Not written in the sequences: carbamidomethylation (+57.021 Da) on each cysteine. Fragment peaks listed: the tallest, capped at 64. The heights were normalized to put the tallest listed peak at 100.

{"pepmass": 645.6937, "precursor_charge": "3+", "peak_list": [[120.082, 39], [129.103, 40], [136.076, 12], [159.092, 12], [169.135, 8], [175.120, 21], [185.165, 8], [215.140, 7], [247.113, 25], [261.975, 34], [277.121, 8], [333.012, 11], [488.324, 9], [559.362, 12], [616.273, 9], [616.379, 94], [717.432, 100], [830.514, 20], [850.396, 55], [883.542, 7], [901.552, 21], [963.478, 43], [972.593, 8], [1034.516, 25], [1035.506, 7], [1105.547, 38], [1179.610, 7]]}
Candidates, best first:
  KSQYLDDIAALTGATVIR, 99%
Modified residues: none | Formula: C85H143N23O28 | Share of listed intensity explained: 69% | Bond coverage: 9 of 17 | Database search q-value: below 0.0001 | Residues whose order the peaks leave open: K1-D7, T15-I17
Ion assignments: 136.076 = imm. Y, 175.120 = y1, 215.140 = int. LT, 488.324 = y4, 559.362 = y5, 616.379 = y6, 717.432 = y7, 830.514 = y8, 850.396 = b7, 883.542 = y9-H2O, 901.552 = y9, 963.478 = b8, 972.593 = y10, 1034.516 = b9, 1105.547 = b10

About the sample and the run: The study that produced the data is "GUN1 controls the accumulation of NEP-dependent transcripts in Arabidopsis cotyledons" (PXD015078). This sample is of Arabidopsis thaliana origin. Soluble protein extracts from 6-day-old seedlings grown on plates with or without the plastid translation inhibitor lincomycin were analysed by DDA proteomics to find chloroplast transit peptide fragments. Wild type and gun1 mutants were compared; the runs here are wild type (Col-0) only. Sample conditions: strain: Col-0; genotype: wild type; material: seedlings (cotyledons); treatment: lincomycin; time: 6 days after sowing; extract: soluble protein fraction. Proteins were cut into peptides with trypsin. Data acquired on Q Exactive.